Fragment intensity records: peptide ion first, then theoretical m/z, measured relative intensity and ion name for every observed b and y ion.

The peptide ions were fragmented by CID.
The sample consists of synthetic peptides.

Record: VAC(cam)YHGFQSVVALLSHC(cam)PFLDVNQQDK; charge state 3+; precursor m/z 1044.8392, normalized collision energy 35
* 331.143|5 b3
* 366.188|1 y6(2+)
* 390.198|1 y3
* 418.181|1 b7(2+)
* 480.243|5 y8(2+)
* 494.207|6 b4
* 518.257|10 y4
* 525.727|5 b9(2+)
* 575.261|11 b10(2+)
* 602.304|7 y10(2+)
* 631.266|22 b5
* 632.300|23 y5
* 660.314|13 b12(2+)
* 682.319|11 y11(2+)
* 688.287|14 b6
* 716.856|13 b13(2+)
* 731.368|36 y6
* 750.849|13 y12(2+)
* 773.398|11 b14(2+)
* 794.365|16 y13(2+)
* 835.356|14 b7
* 846.395|40 y7
* 907.449|7 y15(2+)
* 942.967|19 y16(2+)
* 959.479|26 y8
* 963.414|22 b8
* 965.459|73 b17(2+)
* 992.501|23 y17(2+)
* 1050.446|4 b9
* 1085.552|9 y19(2+)
* 1087.519|34 b19(2+)
* 1106.548|6 y9
* 1144.061|21 b20(2+)
* 1149.515|17 b10
* 1149.581|17 y20(2+)
* 1201.575|66 b21(2+)
* 1203.600|100 y10
* 1223.115|27 y21(2+)
* 1248.583|19 b11
* 1251.109|11 b22(2+)
* 1251.626|98 y22(2+)
* 1319.620|26 b12
* 1320.155|26 y23(2+)
* 1363.631|40 y11
* 1372.160|14 b24(2+)
* 1401.687|32 y24(2+)
* 1432.704|20 b13
* 1481.702|5 y25(2+)
* 1493.702|39 b26(2+)
* 1500.690|31 y12
* 1545.788|16 b14
* 1587.722|13 y13
* 1632.820|14 b15
* 1700.806|5 y14
* 1769.879|2 b16
* 1813.890|2 y15
* 1983.996|1 y17

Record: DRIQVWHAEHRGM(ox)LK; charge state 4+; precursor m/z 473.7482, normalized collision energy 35
* 147.113|4 y1
* 193.113|1 b3(2+)
* 204.120|1 y3(2+)
* 207.456|1 y5(3+)
* 253.143|1 y6(3+)
* 257.143|4 b4(2+)
* 260.197|3 y2
* 272.135|4 b2
* 296.157|2 y7(3+)
* 306.677|3 b5(2+)
* 310.681|3 y5(2+)
* 336.179|1 b8(3+)
* 365.522|20 y9(3+)
* 379.193|100 b9(3+)
* 379.211|100 y6(2+)
* 385.219|10 b3
* 399.716|13 b6(2+)
* 407.232|3 y3
* 427.549|14 y10(3+)
* 443.732|8 y7(2+)
* 460.572|8 y11(3+)
* 464.254|19 y4
* 468.246|3 b7(2+)
* 476.913|2 b11(3+)
* 479.250|18 y8(2+)
* 503.764|12 b8(2+)
* 513.278|28 b4
* 540.952|3 y13(3+)
* 544.932|27 b13(3+)
* 547.780|79 y9(2+)
* 568.286|75 b9(2+)
* 582.627|24 b14(3+)
* 612.346|63 b5
* 620.355|3 y5
* 636.815|8 b10(2+)
* 640.819|39 y10(2+)
* 690.354|10 y11(2+)
* 743.377|1 b12(2+)
* 754.383|1 y12(2+)
* 757.414|4 y6
* 798.426|20 b6
* 816.894|2 b13(2+)
* 873.436|1 b14(2+)
* 886.456|2 y7
* 935.485|1 b7
* 957.493|2 y8
* 1135.564|1 b9

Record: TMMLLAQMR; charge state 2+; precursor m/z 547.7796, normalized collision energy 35
* 175.119|13 y1
* 233.095|31 b2
* 253.131|1 y4(2+)
* 306.159|39 y2
* 364.136|15 b3
* 366.215|3 y6(2+)
* 431.736|34 y7(2+)
* 434.218|50 y3
* 477.220|42 b4
* 497.256|20 y8(2+)
* 505.255|100 y4
* 590.304|46 b5
* 618.339|54 y5
* 661.341|30 b6
* 731.423|42 y6
* 789.400|17 b7
* 862.464|68 y7
* 920.440|17 b8
* 993.504|4 y8

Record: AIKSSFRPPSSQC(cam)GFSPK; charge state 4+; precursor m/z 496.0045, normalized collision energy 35
* 147.113|1 y1
* 157.115|1 b3(2+)
* 166.102|1 y3(2+)
* 185.128|2 b2
* 239.637|1 y4(2+)
* 244.147|2 b5(2+)
* 244.166|2 y2
* 264.157|1 b7(3+)
* 268.147|1 y5(2+)
* 296.508|1 b8(3+)
* 313.223|1 b3
* 317.682|1 b6(2+)
* 331.198|6 y3
* 348.163|14 y6(2+)
* 357.870|2 b10(3+)
* 395.732|4 b7(2+)
* 400.255|2 b4
* 412.192|6 y7(2+)
* 429.567|21 b12(3+)
* 444.259|3 b8(2+)
* 455.708|3 y8(2+)
* 478.266|19 y4
* 482.910|86 b13(3+)
* 487.287|100 b5
* 498.910|1 y13(3+)
* 499.224|1 y9(2+)
* 535.287|35 y5
* 536.301|27 b10(2+)
* 550.940|8 b15(3+)
* 556.931|2 y15(3+)
* 579.817|26 b11(2+)
* 579.951|26 b16(3+)
* 596.277|2 y11(2+)
* 599.630|3 y16(3+)
* 634.356|3 b6
* 643.846|36 b12(2+)
* 674.327|1 y12(2+)
* 695.318|42 y6
* 723.862|3 b13(2+)
* 752.372|5 b14(2+)
* 790.457|1 b7
* 791.378|1 y14(2+)
* 823.377|1 y7
* 825.906|1 b15(2+)
* 869.422|1 b16(2+)
* 887.510|1 b8
* 910.409|1 y8
* 917.949|1 b17(2+)
* 955.483|1 y17(2+)

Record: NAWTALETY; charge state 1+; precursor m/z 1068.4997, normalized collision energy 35
* 372.167|4 b3
* 412.171|3 y3
* 473.214|6 b4
* 525.255|4 y4
* 544.251|15 b5
* 596.293|4 y5
* 657.336|42 b6
* 697.340|12 y6
* 786.378|63 b7
* 883.420|19 y7
* 887.426|100 b8
* 954.457|1 y8

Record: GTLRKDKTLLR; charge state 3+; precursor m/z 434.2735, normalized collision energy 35
* 144.605|1 y2(2+)
* 159.076|1 b2
* 175.119|3 y1
* 201.147|1 y3(2+)
* 251.671|1 y4(2+)
* 272.160|1 b3
* 288.203|2 y2
* 315.719|4 y5(2+)
* 336.195|6 b6(2+)
* 373.232|2 y6(2+)
* 400.243|22 b7(2+)
* 401.287|8 y3
* 428.262|100 b4
* 437.279|1 y7(2+)
* 450.767|2 b8(2+)
* 502.335|13 y4
* 507.309|1 b9(2+)
* 515.330|1 y8(2+)
* 556.357|5 b5
* 563.851|5 b10(2+)
* 571.872|5 y9(2+)
* 622.396|1 y10(2+)
* 630.430|3 y5
* 671.383|4 b6
* 745.457|1 y6
* 799.478|1 b7
* 873.552|1 y7

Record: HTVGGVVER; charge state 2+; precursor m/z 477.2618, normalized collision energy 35
* 175.119|10 y1
* 198.106|1 b4(2+)
* 239.114|57 b2
* 276.150|11 b6(2+)
* 304.162|1 y2
* 325.685|1 b7(2+)
* 338.182|7 b3
* 358.208|1 y7(2+)
* 390.206|1 b8(2+)
* 395.204|3 b4
* 403.230|3 y3
* 408.732|3 y8(2+)
* 452.225|3 b5
* 502.298|2 y4
* 551.294|2 b6
* 559.320|5 y5
* 616.341|41 y6
* 650.362|2 b7
* 715.410|100 y7
* 779.405|6 b8
* 816.457|40 y8

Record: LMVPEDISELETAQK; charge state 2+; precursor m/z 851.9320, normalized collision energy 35
* 245.132|3 b2
* 275.171|1 y2
* 344.200|5 b3
* 346.208|1 y3
* 409.716|1 y7(2+)
* 441.253|1 b4
* 447.256|4 y4
* 453.232|1 y8(2+)
* 509.774|1 y9(2+)
* 567.288|1 y10(2+)
* 570.296|1 b5
* 576.299|4 y5
* 631.809|1 y11(2+)
* 680.336|100 y12(2+)
* 685.323|2 b6
* 689.383|3 y6
* 729.870|35 y13(2+)
* 795.390|1 y14(2+)
* 798.407|5 b7
* 818.425|3 y7
* 885.439|1 b8
* 905.457|14 y8
* 1014.481|2 b9
* 1018.542|4 y9
* 1127.565|2 b10
* 1133.568|5 y10
* 1256.608|3 b11
* 1262.611|2 y11
* 1357.656|1 b12
* 1359.664|51 y12
* 1428.693|1 b13
* 1458.732|4 y13
* 1556.751|1 b14
* 1589.773|1 y14

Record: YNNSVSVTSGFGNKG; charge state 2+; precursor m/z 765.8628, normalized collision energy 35
* 278.114|7 b2
* 318.177|3 y3
* 375.199|14 y4
* 384.188|1 y8(2+)
* 392.156|5 b3
* 477.238|1 y10(2+)
* 479.188|5 b4
* 522.267|5 y5
* 570.288|1 y12(2+)
* 578.257|21 b5
* 579.289|20 y6
* 627.310|4 y13(2+)
* 665.289|6 b6
* 666.321|30 y7
* 684.331|6 y14(2+)
* 728.347|19 b14(2+)
* 865.405|4 b8
* 866.437|19 y9
* 952.437|2 b9
* 953.469|100 y10
* 1009.458|2 b10
* 1052.537|19 y11
* 1139.569|18 y12
* 1156.527|8 b11
* 1213.548|2 b12
* 1253.612|10 y13
* 1327.591|3 b13

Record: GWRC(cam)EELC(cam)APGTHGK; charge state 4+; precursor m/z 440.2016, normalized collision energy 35
* 147.113|5 y1
* 148.085|3 y4(3+)
* 167.092|1 y5(3+)
* 171.100|5 y3(2+)
* 199.443|17 y6(3+)
* 200.608|6 b3(2+)
* 204.134|16 y2
* 223.122|1 y7(3+)
* 244.108|35 b2
* 250.135|2 y5(2+)
* 276.466|13 y8(3+)
* 280.624|4 b4(2+)
* 298.661|47 y6(2+)
* 314.160|24 y9(3+)
* 334.180|31 y7(2+)
* 341.193|12 y3
* 345.145|21 b5(2+)
* 357.175|7 y10(3+)
* 409.666|52 b6(2+)
* 414.195|70 y8(2+)
* 442.241|1 y4
* 453.532|7 y12(3+)
* 466.208|63 b7(2+)
* 470.737|55 y9(2+)
* 499.262|36 y5
* 505.566|100 y13(3+)
* 518.891|4 b13(3+)
* 535.258|38 y10(2+)
* 546.224|45 b8(2+)
* 560.240|29 b4
* 567.593|24 y14(3+)
* 581.742|18 b9(2+)
* 596.315|97 y6
* 599.780|6 y11(2+)
* 630.268|2 b10(2+)
* 658.779|1 b11(2+)
* 667.352|21 y7
* 679.795|4 y12(2+)
* 689.282|10 b5
* 709.303|3 b12(2+)
* 777.832|1 b13(2+)
* 806.343|1 b14(2+)
* 818.325|16 b6
* 827.383|3 y8
* 850.885|1 y14(2+)
* 931.409|3 b7
* 1162.477|1 b9

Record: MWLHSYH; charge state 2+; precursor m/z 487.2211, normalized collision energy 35
* 156.077|9 y1
* 272.119|3 y4(2+)
* 318.127|53 b2
* 319.140|12 y2
* 328.661|4 y5(2+)
* 406.172|22 y3
* 409.686|1 b6(2+)
* 421.701|21 y6(2+)
* 431.211|13 b3
* 543.231|49 y4
* 568.270|11 b4
* 655.302|4 b5
* 656.315|100 y5
* 818.365|14 b6
* 842.394|19 y6